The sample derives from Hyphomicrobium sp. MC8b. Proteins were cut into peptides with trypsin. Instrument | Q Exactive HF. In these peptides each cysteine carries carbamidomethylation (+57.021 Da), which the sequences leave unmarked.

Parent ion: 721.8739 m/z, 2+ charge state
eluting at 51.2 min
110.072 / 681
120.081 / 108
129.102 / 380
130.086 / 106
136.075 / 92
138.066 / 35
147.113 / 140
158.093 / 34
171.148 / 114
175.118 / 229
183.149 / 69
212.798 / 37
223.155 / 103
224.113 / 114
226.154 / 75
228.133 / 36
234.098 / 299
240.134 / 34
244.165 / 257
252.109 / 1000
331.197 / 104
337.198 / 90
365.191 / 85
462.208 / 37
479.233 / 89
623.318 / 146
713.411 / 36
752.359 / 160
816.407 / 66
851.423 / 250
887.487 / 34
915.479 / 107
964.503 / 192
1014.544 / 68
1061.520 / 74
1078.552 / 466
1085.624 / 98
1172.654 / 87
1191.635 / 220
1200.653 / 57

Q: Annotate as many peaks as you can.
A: H immonium (110.072), F immonium (120.081), y1-NH3 (158.093), y1 (175.118), a3 (224.113), IN internal (228.133), b3-H2O (234.098), b3 (252.109), b7-H2O 2+ (337.198), b4 (365.191), b5-NH3 (462.208), b5 (479.233), y5 (623.318), y6 (752.359), y7 (851.423), y8 (964.503), y9-NH3 (1061.520), y9 (1078.552), y10 (1191.635)

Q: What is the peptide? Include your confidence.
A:
1. GGHINLVETFAER 0.99

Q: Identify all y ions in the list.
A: y1, y5, y6, y7, y8, y9 and y10.

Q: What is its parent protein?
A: dihydroneopterin aldolase (SAMN04488557_3887, A0A1I7NW94, Hyphomicrobium facile), residues 93 to 105 (not unique: other genes encoding it, 1).

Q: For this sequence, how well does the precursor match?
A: A theoretical m/z of 721.8730 puts the error at +1.3 ppm.

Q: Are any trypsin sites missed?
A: None.